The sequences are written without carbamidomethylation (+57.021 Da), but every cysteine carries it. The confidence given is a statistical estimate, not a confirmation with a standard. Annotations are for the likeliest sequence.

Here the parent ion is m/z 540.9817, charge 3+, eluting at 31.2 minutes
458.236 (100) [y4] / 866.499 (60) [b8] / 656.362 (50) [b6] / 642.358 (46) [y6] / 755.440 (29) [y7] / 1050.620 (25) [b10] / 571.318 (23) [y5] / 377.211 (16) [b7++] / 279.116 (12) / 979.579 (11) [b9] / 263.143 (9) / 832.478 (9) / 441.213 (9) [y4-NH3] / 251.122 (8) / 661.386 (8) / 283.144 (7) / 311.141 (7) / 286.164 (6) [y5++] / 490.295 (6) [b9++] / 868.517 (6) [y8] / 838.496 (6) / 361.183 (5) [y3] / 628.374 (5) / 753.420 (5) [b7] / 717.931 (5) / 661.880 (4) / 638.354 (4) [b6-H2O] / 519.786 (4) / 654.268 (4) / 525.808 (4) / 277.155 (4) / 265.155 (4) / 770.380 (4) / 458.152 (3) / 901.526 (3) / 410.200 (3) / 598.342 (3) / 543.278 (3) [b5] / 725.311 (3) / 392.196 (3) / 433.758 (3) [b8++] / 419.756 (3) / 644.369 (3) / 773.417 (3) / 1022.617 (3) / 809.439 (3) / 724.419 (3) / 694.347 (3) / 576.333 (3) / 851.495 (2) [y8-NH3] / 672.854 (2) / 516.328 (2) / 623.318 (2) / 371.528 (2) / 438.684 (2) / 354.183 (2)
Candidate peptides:
1. KLDGELPILALPADR [0.99]
PTMs: none
Elemental formula: C73H125N19O22
Calculated mass: 1619.9247 Da
Error: -0.9 ppm
Source protein: Non-ribosomal peptide synthetase (mchB, Q1D517)
Species: Myxococcus xanthus
Neutral mass: 1619.923 Da
Stretches of unproven order: K1-E5, A13-R15

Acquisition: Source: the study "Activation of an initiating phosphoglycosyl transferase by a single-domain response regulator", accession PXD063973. This sample is of Myxococcus xanthus DK 1622 origin. Experimental condition: strain: DK1622 background; material: cells. Protein digestion was performed with trypsin. For these measurements the instrument was Orbitrap Exploris 480 and fragmentation was done by HCD.